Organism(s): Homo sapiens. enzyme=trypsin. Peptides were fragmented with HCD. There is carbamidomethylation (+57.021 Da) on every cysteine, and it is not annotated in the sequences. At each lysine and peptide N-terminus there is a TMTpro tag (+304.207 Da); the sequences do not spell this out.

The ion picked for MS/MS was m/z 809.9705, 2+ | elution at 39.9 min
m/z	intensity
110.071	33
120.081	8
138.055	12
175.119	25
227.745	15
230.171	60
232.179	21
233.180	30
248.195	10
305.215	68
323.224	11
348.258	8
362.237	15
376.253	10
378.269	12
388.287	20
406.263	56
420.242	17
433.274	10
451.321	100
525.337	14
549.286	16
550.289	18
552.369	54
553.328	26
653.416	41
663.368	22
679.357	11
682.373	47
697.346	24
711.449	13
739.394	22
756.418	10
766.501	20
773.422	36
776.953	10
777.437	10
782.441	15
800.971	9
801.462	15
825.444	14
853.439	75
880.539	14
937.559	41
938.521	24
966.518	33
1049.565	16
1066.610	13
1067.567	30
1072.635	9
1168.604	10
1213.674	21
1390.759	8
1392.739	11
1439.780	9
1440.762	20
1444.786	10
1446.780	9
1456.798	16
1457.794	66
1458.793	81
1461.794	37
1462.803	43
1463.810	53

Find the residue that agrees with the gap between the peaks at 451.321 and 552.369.
That is a gap of 101.048, so it matches threonine (T) (residue mass 101.048).

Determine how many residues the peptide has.
It has 9 residues.

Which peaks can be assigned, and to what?
451.32 y1, 853.44 b5, 305.22 intact tag, 406.26 b1, 552.37 y2, 682.37 b3, 937.56 y6, 653.42 y3, 966.52 b6, 1067.57 b7, 553.33 b2, 938.52 a6, 739.39 b4, 1213.67 y8, 766.50 y4, 1049.57 b7-H2O, 801.46 precursor-NH3(2+), 825.44 a5, 525.34 a2, 880.54 y5, 1066.61 y7, 378.27 a1, 1168.60 b8, 800.97 precursor-H2O(2+), 120.08 immonium F

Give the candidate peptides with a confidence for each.
TFEGNLTTK 99%

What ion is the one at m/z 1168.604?
The signal at m/z 1168.604 corresponds to b8, namely the first 8 residues (TFEGNLTT), charge 1+.

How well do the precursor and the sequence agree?
Referenced to the computed m/z of 809.9684, the error is +2.5 ppm.

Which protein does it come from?
Pre-mRNA-processing-splicing factor 8 (PRPF8, Q6P2Q9), residues 1793 to 1801.